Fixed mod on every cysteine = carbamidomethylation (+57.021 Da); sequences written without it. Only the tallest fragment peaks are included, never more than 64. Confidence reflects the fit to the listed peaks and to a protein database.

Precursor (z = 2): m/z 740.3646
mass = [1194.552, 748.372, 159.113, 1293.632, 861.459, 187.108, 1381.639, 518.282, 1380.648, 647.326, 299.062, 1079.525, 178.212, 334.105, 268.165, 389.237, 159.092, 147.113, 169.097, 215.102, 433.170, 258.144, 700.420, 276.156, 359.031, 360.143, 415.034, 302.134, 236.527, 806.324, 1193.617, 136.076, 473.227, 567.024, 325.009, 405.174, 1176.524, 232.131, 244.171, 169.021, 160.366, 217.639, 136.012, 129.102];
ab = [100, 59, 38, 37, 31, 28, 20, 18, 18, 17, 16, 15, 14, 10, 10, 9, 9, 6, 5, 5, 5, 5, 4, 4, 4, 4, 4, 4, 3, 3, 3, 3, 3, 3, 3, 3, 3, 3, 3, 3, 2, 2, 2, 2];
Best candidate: VSVDW[Dioxidation]LTEELEK [90%]
PTMs: dioxidation on W5 | Chemical formula: C65H102N14O25 | Theoretical neutral mass: 1478.7141 Da | Error: +0.4 ppm | Intensity explained: 81% | Backbone bonds with an ion: 11 of 11 | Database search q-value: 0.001 | Protein: Probable elongation factor 1-delta isoform X1 (LOC113496314, A0A7E5VSF0) | Protein positions: 244-255 | Protein's organism: Trichoplusia ni | Precursor neutral mass: 1478.715 Da | Residues the ladder does not order: none
Peaks accounted for: 1194.552 y9, 748.372 y6, 159.113 a2, 1293.632 y10, 861.459 y7, 187.108 b2, 518.282 y4, 1380.648 y11, 647.326 y5, 1079.525 y8, 334.105 internal DW[Dioxidation], 268.165 b3-H2O, 389.237 y3, 159.092 imm. W, 147.113 y1, 169.097 b2-H2O, 215.102 internal VD, 433.170 internal VDW[Dioxidation], 258.144 y2-H2O, 276.156 y2, 360.143 internal TEE, 302.134 internal SVD, 473.227 internal LTEE, 129.102 y1-H2O

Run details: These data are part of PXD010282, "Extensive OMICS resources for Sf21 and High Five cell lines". Species in the dataset: Spodoptera frugiperda and Trichoplusia ni. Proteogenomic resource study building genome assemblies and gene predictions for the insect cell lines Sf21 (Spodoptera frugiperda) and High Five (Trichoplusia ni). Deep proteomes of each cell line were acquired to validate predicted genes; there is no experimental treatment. The digesting enzyme was trypsin. Where isotope peaks gave a fragment's charge, it was converted to its singly charged m/z.